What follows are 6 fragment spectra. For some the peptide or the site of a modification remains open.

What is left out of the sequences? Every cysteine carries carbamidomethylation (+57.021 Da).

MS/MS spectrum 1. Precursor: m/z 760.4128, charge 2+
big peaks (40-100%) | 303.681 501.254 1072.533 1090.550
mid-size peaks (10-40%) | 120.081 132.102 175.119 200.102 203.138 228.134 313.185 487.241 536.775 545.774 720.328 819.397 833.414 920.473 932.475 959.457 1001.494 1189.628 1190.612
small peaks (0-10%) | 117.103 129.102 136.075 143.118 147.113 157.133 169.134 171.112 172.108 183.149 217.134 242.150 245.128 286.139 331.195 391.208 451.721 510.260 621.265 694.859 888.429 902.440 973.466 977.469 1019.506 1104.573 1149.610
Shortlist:
1) VPGHVDDVLSAVQAL 99%
Peak assignments: {"y1": 132.10, "AV-CO internal": 143.12, "a2": 169.13, "AV internal": 171.11, "QA-CO internal": 172.11, "QA internal": 200.10, "y2": 203.14, "VQ internal": 228.13, "y3-H2O": 313.19, "y3": 331.20, "b4": 391.21, "b10-H2O++": 501.25, "b10++": 510.26, "b11-H2O++": 536.78, "b11++": 545.77, "PGHVDD internal": 621.27, "b14++": 694.86, "b7": 720.33, "b8": 819.40, "b9": 932.48, "b10-H2O": 1001.49, "b10": 1019.51, "b11-H2O": 1072.53, "b11": 1090.55}

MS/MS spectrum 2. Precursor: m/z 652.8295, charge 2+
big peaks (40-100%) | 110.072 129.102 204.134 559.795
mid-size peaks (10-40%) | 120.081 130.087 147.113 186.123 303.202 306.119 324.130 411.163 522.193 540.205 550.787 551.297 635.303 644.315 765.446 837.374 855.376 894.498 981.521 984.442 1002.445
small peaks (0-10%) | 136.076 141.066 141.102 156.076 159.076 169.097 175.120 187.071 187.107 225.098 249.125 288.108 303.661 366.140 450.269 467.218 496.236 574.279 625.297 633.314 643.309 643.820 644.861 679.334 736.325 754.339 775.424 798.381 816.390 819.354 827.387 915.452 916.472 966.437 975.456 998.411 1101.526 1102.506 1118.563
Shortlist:
1) GEHSEITTFVGK 99%
Peak assignments: {"Imm-H": 110.07, "Imm-F": 120.08, "y1-H2O": 129.10, "y1-NH3": 130.09, "y1": 147.11, "a2": 159.08, "y2-H2O": 186.12, "b2": 187.07, "y2-NH3": 187.11, "y2": 204.13, "HS internal": 225.10, "TF internal": 249.13, "y3": 303.20, "b3-H2O": 306.12, "b3": 324.13, "b4": 411.16, "y4": 450.27, "b5-H2O": 522.19, "b5": 540.21, "y10-H2O++": 550.79, "y10++": 559.80, "p-H2O++": 643.82, "p-NH3++": 644.32, "b7-H2O": 736.33, "b7": 754.34, "y7": 765.45, "a8": 827.39, "b8-H2O": 837.37, "b8": 855.38, "y8": 894.50, "y9": 981.52, "b9-H2O": 984.44, "b9": 1002.45, "b10": 1101.53, "y10": 1118.56}

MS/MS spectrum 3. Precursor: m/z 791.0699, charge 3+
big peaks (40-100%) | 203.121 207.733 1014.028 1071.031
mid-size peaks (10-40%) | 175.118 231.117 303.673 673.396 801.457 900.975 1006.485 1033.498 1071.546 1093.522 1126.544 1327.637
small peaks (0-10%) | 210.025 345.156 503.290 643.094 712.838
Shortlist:
1) MVNPETGRVHTNYAQAVAVTGR 90%
Peak assignments: {"y1": 175.12, "a2": 203.12, "b2": 231.12, "b3": 345.16, "y5": 503.29, "y7": 673.40, "y8": 801.46, "y17++": 900.98, "y19++": 1014.03, "y20++": 1071.03}

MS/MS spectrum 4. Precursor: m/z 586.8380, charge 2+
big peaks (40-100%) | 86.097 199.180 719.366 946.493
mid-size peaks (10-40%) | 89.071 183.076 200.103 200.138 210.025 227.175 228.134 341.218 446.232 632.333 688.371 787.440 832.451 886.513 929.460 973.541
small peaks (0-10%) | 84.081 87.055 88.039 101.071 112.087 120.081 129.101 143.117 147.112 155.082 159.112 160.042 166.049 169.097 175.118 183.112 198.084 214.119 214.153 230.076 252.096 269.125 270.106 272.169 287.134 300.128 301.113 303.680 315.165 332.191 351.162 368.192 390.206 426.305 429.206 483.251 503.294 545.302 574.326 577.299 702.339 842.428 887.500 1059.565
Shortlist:
1) IINISSVNGQK 99%
Peak assignments: {"Imm-K-NH3": 84.08, "Imm-L/I": 86.10, "Imm-N": 87.06, "Imm-Q": 101.07, "y1-H2O": 129.10, "y1": 147.11, "a2": 199.18, "IN-CO internal": 200.14, "VN internal": 214.12, "b2": 227.18, "IN internal": 228.13, "NGQ internal": 300.13, "y3-NH3": 315.17, "y3": 332.19, "b3": 341.22, "y4-NH3": 429.21, "y4": 446.23, "y5": 545.30, "y6": 632.33, "y7-NH3": 702.34, "y7": 719.37, "y8": 832.45, "y9-NH3": 929.46, "y9": 946.49, "y10": 1059.57}

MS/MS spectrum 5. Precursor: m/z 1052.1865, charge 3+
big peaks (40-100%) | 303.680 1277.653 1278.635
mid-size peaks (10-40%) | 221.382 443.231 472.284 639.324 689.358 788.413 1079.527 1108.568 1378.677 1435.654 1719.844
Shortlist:
1) EVKEQEVYMGELPLMTPTGSFVINGTER 30%
2) EVKEQEVYMGEIPLMTPTGSFVINGTER 30%
Mass alone cannot separate the I and L versions.
Peak assignments, taking the likeliest candidate: {"y12++": 639.32, "y6": 689.36, "y7": 788.41, "y10": 1079.53, "y12": 1277.65, "y13": 1378.68, "b12": 1435.65, "y16": 1719.84}

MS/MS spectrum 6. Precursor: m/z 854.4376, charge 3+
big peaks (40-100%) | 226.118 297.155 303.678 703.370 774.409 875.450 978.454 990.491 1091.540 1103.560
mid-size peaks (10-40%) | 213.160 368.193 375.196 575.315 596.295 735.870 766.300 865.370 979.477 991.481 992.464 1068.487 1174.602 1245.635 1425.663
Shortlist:
1) VGGEEFM[Oxidation]VLLPQAALDTARSVGER 90%
Peak assignments: {"PQ internal": 226.12, "PQA internal": 297.16, "PQAALD internal": 596.30, "y6": 703.37, "y14++": 735.87, "b7": 766.30, "y7": 774.41, "b8": 865.37, "y8": 875.45, "b9": 978.45, "y9": 990.49, "b10": 1091.54, "y10": 1103.56, "y11": 1174.60, "y12": 1245.64}

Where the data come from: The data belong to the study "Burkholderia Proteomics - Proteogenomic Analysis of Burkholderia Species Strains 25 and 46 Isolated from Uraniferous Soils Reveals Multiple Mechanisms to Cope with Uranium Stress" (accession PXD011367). The sample comes from Burkholderia sp. H5.7(2011). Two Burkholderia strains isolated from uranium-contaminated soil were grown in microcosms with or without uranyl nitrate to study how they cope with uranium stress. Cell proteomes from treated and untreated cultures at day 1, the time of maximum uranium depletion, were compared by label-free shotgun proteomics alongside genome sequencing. Conditions of this sample: strain: SRS-46; genome: SAMN08567954; material: cells; treatment: uranyl nitrate; dose: 1000 µM uranium; time: 1 day; medium: 4 M medium with 0.04% yeast extract. Proteolytic enzyme: trypsin. Which instrument? Q Exactive.